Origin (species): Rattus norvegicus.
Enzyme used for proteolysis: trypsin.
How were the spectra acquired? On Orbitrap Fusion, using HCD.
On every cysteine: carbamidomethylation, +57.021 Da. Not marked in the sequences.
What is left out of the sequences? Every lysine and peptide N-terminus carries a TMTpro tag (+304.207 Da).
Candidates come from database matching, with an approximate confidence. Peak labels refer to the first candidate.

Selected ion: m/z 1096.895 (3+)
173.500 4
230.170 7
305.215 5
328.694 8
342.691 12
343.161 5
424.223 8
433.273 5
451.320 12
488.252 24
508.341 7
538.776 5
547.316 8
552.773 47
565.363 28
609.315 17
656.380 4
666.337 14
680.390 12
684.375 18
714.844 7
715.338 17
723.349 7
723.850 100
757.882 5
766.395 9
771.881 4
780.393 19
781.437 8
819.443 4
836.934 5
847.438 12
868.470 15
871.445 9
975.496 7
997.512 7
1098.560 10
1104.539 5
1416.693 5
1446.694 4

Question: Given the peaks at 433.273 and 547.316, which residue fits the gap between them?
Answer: The residue mass of asparagine (N) is 114.043, which matches the gap of 114.043.

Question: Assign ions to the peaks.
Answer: 451.320 y1, 508.341 y2, 565.363 y3, 680.390 y4, 781.437 y5, 868.470 y6, 997.512 y7, 1098.560 y8, 1416.693 y11, 433.273 b1, 547.316 b2, 684.375 b3, 342.691 b3 2+, 847.438 b4, 424.223 b4 2+, 975.496 b5, 488.252 b5 2+, 1104.539 b6, 552.773 b6 2+, 609.315 b7 2+, 666.337 b8 2+, 1446.694 b9, 723.850 b9 2+, 780.393 b10 2+, 836.934 b11 2+, 714.844 b9-H2O 2+, 715.338 b9-NH3 2+, 771.881 b10-NH3 2+, 871.445 b12-H2O 2+, 656.380 a3, 819.443 a4, 343.161 int(LND), 305.215 cleaved tag

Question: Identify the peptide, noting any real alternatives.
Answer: QNHYQELNDILSLGNFTESTDGGK [very strong, 99%]

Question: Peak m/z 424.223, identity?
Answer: m/z 424.223 is labelled b4 2+, which refers to the first 4 residues (QNHY), charge 2+.

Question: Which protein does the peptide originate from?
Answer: Gamma-aminobutyric acid type B receptor subunit 2 (Gabbr2, O88871), residues 827 to 850.

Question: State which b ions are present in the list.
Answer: b1, b2, b3, b4, b5, b6, b7, b8, b9, b10 and b11.

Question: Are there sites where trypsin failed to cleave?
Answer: None present.